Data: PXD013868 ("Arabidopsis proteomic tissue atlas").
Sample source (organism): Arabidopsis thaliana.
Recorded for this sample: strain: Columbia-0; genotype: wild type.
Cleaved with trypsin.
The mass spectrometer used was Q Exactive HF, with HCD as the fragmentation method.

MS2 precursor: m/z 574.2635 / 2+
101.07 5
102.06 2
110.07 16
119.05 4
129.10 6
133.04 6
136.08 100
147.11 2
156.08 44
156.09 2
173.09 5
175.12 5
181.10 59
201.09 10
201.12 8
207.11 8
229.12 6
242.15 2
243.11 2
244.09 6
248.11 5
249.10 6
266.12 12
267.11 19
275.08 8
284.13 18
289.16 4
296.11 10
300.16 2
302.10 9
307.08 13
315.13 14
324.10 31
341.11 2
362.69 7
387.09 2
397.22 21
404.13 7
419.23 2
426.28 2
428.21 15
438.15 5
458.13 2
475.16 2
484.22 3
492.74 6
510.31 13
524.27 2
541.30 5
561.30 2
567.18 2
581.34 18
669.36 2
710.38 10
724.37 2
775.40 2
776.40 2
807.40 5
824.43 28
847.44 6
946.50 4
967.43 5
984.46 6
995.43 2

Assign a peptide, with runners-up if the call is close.
* YC(+57.02)NEALLQH (confidence 99%)

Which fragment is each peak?
imm(Q) = 101.07, imm(E) = 102.06, imm(H) = 110.07, imm(C(cam)) = 133.04, imm(Y) = 136.08, y1 = 156.08, EA-CO internal = 173.09, EA internal = 201.09, LQ internal = 242.15, NE internal = 244.09, y2-H2O = 266.12, y2-NH3 = 267.11, C(+57.02)N internal = 275.08, y2 = 284.13, a2 = 296.11, NEA internal = 315.13, b2 = 324.10, y3 = 397.22, C(+57.02)NE internal = 404.13, NEAL internal = 428.21, b3 = 438.15, C(+57.02)NEA internal = 475.16, y8-NH3++ = 484.22, y8++ = 492.74, y4 = 510.31, b4 = 567.18, y5 = 581.34, y6 = 710.38, y7-NH3 = 807.40, y7 = 824.43, y8-NH3 = 967.43, y8 = 984.46

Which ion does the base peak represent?
The peak at m/z 136.08 is assigned to imm(Y), which represents the immonium ion of tyrosine.